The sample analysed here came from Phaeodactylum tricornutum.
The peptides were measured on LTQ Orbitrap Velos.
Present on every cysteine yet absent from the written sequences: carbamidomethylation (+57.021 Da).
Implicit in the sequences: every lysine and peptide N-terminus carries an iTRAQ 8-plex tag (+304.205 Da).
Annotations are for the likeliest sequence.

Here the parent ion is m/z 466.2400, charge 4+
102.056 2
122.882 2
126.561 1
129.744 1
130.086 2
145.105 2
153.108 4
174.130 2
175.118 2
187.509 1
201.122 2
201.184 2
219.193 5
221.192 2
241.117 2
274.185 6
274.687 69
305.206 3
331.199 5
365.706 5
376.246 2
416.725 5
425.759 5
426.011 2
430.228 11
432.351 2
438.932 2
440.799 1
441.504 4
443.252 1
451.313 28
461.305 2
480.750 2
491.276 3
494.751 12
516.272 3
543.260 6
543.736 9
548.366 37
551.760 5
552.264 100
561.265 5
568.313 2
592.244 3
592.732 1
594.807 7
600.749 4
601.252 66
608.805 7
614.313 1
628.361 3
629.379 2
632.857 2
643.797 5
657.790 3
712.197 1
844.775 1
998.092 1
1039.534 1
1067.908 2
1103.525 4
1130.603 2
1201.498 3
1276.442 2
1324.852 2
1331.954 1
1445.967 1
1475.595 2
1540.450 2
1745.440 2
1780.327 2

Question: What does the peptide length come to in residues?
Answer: Length: 10 residues.

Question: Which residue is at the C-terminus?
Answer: Lysine, symbol K.

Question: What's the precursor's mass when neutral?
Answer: Neutral mass: 1860.931 Da; formula: (m/z − 1.00728) × 4.

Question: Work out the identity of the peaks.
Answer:
m/z 451.313: y1 +K
m/z 548.366: y2 +P
m/z 274.687: y2^2
m/z 461.305: b1 +R
m/z 331.199: b3^2 +AE
m/z 543.736: b6^2 +S[+79.9663]EE
m/z 1201.498: b7 +D
m/z 601.252: b7^2
m/z 657.790: b8^2 +I
m/z 365.706: b4-98^2
m/z 430.228: b5-98^2
m/z 494.751: b6-98^2
m/z 1103.525: b7-98
m/z 552.264: b7-98^2
m/z 592.244: b7-18^2
m/z 592.732: b7-17^2
m/z 608.805: b8-98^2
m/z 102.056: immonium E
m/z 305.206: tag ion

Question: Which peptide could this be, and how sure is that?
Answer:
1. RAES[+79.9663]EEDIPK | 0.99

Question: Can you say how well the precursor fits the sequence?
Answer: The calculated m/z is 466.2434, so the error is -7.2 ppm.

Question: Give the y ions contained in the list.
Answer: y1 and y2.

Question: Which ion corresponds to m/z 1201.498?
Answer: m/z 1201.498 is labelled b7, which refers to the first 7 residues (RAESEED), charge 1+.

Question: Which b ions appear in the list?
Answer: b1, b3, b6, b7 and b8.